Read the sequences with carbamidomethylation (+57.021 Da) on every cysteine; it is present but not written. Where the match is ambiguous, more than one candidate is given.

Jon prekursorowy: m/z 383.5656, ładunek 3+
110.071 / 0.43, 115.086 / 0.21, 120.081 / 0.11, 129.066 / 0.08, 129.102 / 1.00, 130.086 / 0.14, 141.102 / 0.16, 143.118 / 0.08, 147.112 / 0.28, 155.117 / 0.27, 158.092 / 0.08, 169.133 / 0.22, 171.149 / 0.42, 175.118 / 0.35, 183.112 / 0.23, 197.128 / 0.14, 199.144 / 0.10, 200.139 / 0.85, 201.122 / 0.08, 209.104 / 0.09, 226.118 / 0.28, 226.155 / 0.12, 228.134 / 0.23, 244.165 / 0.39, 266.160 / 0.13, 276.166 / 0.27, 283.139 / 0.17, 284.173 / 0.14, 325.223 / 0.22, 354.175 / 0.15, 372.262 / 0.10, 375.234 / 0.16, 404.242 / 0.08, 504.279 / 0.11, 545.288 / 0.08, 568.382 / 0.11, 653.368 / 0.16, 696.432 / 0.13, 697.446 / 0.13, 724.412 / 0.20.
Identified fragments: 147.112 (y1); 244.165 (y2); 372.262 (y3); 568.382 (y5); 696.432 (y7); 228.134 (b2); 129.102 (y1-H2O); 130.086 (y1-NH3); 226.155 (y2-H2O); 404.242 (y8-NH3(2+)); 200.139 (a2); 226.118 (internal GAP); 283.139 (internal PQG); 325.223 (internal PVK); 354.175 (internal PQGA)
Putative IDs: {"NIPQGAPVKPK": "99%"}
Formula: C52H89N15O14; Monoisotopic mass: 1147.6713 Da; Mass error: +3.2 ppm; Share of listed intensity explained: 49%; Cleavages seen: 6 of 10; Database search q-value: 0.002; Taxon: Zalophus californianus; Observed mass: 1147.675 Da

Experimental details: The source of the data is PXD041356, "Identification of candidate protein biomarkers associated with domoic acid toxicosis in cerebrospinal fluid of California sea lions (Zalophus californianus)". The biological source of the sample is Zalophus californianus. Conditions of this sample: material: cerebrospinal fluid; setting: stranded animals in rehabilitation, collected post-mortem. The proteins were cleaved with trypsin. Instrument of acquisition: Orbitrap Fusion Lumos.